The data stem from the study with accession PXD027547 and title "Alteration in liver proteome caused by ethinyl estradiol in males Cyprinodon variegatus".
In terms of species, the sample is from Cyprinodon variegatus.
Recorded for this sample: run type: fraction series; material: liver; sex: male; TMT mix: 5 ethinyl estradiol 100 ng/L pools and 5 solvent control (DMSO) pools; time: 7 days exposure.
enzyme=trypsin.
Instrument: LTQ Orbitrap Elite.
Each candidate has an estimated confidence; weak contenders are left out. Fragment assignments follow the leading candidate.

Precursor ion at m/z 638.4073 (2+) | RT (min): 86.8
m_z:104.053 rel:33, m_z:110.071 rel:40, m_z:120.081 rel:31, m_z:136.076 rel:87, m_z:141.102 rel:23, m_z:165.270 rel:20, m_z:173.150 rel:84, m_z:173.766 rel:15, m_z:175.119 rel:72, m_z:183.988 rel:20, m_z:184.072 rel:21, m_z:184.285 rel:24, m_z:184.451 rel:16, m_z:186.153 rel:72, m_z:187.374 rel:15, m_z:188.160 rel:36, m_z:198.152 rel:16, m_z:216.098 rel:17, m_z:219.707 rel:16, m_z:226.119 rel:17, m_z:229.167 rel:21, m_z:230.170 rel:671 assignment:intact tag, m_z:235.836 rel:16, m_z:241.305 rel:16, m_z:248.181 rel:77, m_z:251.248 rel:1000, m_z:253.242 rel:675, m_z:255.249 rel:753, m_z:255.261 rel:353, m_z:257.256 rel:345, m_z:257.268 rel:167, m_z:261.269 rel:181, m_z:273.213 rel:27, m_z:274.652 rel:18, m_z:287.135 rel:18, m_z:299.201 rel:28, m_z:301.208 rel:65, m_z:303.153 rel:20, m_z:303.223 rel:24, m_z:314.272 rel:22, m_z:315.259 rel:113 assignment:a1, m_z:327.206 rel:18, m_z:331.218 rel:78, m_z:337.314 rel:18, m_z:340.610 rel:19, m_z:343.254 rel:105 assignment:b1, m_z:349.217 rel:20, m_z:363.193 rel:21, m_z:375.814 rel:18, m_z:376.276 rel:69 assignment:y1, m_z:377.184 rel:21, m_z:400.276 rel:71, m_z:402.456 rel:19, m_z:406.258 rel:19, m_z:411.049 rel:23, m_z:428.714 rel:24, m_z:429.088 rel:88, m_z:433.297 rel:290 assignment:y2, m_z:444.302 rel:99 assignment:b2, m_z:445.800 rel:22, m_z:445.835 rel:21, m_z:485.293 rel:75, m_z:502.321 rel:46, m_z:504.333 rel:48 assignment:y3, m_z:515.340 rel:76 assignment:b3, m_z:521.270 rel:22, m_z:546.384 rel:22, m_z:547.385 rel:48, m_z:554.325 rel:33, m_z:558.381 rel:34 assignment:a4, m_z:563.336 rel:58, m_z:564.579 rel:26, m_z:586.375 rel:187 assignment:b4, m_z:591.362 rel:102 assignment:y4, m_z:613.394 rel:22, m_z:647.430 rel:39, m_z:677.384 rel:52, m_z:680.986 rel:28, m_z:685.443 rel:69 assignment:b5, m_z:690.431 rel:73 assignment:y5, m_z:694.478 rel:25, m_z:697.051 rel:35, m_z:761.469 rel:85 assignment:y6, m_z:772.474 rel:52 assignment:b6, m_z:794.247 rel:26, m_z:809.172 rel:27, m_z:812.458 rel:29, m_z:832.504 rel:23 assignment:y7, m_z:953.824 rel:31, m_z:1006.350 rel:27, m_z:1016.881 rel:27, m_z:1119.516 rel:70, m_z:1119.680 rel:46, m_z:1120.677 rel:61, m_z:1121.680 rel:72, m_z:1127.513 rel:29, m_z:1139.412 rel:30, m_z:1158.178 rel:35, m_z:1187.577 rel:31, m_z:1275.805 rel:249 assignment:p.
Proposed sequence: [+229.1629]-LTAAVSAGK[+229.1629] (confidence 0.99)
Modified residues: a TMT 6/10/11-plex tag on the N-terminus and a TMT 6/10/11-plex tag on K9
Theoretical neutral mass: 1274.7964 Da
Mass error: +2.9 ppm
Protein's organism: Cyprinodon variegatus
Measured neutral mass: 1274.800 Da
Peptide ends: one end was not made by the enzyme